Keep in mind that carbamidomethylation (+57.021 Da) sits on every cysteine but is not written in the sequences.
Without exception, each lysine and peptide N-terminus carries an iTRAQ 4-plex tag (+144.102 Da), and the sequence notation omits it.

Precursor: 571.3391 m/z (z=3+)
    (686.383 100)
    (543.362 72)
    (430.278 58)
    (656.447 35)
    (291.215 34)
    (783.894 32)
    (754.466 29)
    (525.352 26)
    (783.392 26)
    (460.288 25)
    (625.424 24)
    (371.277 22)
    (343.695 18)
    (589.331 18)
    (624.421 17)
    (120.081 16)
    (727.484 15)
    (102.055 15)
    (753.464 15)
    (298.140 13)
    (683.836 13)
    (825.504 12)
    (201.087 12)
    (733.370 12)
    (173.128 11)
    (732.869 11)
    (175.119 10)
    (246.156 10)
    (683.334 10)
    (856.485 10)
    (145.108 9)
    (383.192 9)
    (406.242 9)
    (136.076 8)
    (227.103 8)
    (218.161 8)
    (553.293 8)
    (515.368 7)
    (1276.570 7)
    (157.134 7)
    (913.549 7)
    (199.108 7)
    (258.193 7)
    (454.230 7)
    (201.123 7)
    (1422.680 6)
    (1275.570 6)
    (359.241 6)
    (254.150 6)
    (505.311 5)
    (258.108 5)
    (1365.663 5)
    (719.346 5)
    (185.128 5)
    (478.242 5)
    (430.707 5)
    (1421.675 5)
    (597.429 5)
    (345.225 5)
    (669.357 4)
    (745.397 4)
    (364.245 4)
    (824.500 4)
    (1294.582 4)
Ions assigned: 175.119 y1 +R | 460.288 y4 +ALT | 589.331 y5 +E | 686.383 y6 +P | 343.695 y6²⁺ | 856.485 y8 +GI | 246.156 b1 +T | 359.241 b2 +I | 430.278 b3 +A | 543.362 b4 +I | 656.447 b5 +I | 727.484 b6 +A | 913.549 b8 +EG | 669.357 y6-NH3 | 525.352 b4-H2O | 218.161 a1 | 515.368 a4 | 157.134 internal IA-CO | 185.128 internal IA | 199.108 internal PE-CO | 201.087 internal AE | 227.103 internal PE | 258.108 internal AEG | 298.140 internal PEA | 102.055 Imm-E | 145.108 tag ion
First choice: TIAIIAEGIPEALTR
Conf.: 99%
Mods: only the fixed ones
Chemical formula: C74[13C]3H134N19[15N]O23
Mass error: -2.7 ppm
Cleavages seen: 12 of 14
Source protein: ATP-citrate synthase (Acly, Q91V92)
Location: 583-597
Species: Mus musculus
Measured neutral mass: 1710.995 Da

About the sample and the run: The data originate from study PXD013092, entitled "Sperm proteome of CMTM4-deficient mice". The sample was obtained from Mus musculus. Conditions of this sample: material: sperm; itraq mix: Cmtm4 knockout and wild type. Enzyme used for proteolysis: trypsin. Instrument for these spectra: Q Exactive.